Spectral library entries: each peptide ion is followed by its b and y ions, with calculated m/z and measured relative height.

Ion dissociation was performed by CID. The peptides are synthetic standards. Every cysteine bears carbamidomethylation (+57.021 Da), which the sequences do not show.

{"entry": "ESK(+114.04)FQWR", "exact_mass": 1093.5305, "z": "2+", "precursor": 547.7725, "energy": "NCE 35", "mz": [636.325,361.198,489.257,439.735,459.220,175.119,483.251,734.347,920.426,606.288,460.717,878.463,217.082,303.648,965.495,318.666], "intensity": [1.00,0.96,0.80,0.52,0.28,0.27,0.26,0.08,0.08,0.07,0.05,0.05,0.02,0.02,0.02,0.01], "assignment": ["y4","y2","y3","y5 2+","b3","y1","y6 2+","b5","b6","b4","b6 2+","y5","b2","b4 2+","y6","y4 2+"]}

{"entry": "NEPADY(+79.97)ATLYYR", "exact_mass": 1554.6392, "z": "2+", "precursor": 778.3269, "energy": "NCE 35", "mz": [656.784,501.246,1312.561,1055.408,338.182,614.330,1029.444,1144.471,715.377,786.414,1218.471,721.305,770.239,942.324], "intensity": [1.00,0.10,0.09,0.04,0.03,0.03,0.03,0.03,0.02,0.02,0.02,0.01,0.01,0.01], "assignment": ["y10 2+","y3","y10","b9","y2","y4","y7","y8","y5","y6","b10","y11 2+","b6","b8"]}

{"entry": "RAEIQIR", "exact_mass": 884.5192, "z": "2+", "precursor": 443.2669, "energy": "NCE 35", "mz": [598.331,529.346,711.415,175.119,729.425,357.188,470.272,658.388,356.211,228.146,416.262,288.203,365.216,299.669,329.698,235.640], "intensity": [1.00,0.85,0.76,0.67,0.66,0.60,0.34,0.34,0.15,0.11,0.11,0.10,0.09,0.06,0.02,0.01], "assignment": ["b5","y4","b6","y1","y6","b3","b4","y5","b6 2+","b2","y3","y2","y6 2+","b5 2+","y5 2+","b4 2+"]}

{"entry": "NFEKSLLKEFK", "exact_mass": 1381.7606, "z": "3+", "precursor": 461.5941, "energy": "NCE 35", "mz": [294.181,545.301,618.835,423.224,634.866,551.319,664.403,276.163,719.372,432.763,832.456,332.705,519.256,606.288,480.779,561.332,147.113,496.811,389.247,260.132,360.190,777.487,960.551,391.161,416.732,864.519,262.119,303.648,1089.594], "intensity": [1.00,0.86,0.61,0.59,0.57,0.29,0.24,0.17,0.16,0.15,0.15,0.13,0.09,0.08,0.07,0.07,0.06,0.06,0.05,0.04,0.04,0.04,0.04,0.03,0.03,0.03,0.02,0.01,0.01], "assignment": ["y2","b9 2+","b10 2+","y3","y10 2+","y4","y5","y4 2+","b6","y7 2+","b7","y5 2+","b4","b5","b8 2+","y9 2+","y1","y8 2+","y6 2+","b4 2+","b6 2+","y6","b8","b3","b7 2+","y7","b2","b5 2+","b9"]}